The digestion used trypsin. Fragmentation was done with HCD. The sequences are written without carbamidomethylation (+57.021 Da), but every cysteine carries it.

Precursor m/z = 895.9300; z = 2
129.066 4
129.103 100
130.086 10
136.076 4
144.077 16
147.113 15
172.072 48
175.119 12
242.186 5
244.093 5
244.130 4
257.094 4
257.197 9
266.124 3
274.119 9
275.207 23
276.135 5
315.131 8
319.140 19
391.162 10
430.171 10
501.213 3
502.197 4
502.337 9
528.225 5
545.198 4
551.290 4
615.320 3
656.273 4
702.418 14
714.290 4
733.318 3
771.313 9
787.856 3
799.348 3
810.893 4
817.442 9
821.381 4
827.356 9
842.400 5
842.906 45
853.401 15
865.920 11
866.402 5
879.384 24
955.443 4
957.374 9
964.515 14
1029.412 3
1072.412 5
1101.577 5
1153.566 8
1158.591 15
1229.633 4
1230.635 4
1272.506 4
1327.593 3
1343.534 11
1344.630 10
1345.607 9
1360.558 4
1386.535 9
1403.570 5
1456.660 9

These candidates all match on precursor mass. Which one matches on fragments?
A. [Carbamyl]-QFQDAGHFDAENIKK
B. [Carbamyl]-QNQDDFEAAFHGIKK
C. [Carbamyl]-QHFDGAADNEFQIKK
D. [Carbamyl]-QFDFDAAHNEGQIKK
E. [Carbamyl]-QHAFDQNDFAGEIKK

It is A, [Carbamyl]-QFQDAGHFDAENIKK.

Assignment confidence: confident
Assigned peaks: 129.07 is internal AG | 129.10 is y1-18 | 130.09 is y1-17 | 144.08 is a1 | 147.11 is y1 | 172.07 is b1 | 242.19 is internal IK | 244.09 is internal QD | 257.20 is y2-18 | 266.12 is internal AGH | 275.21 is y2 | 276.14 is internal FQ | 315.13 is internal QDA | 319.14 is b2 | 391.16 is internal FQD | 430.17 is b3-17 | 502.34 is y4 | 545.20 is b4-17 | 551.29 is y9^2 | 615.32 is y11^2 | 702.42 is y6 | 799.35 is a7 | 817.44 is y7 | 827.36 is b7 | 957.37 is b8-17 | 964.52 is y8 | 1072.41 is b9-17 | 1101.58 is y9 | 1158.59 is y10 | 1229.63 is y11 | 1230.64 is y11 iso1 | 1272.51 is b11-17 | 1386.54 is b12-17 | 1403.57 is b12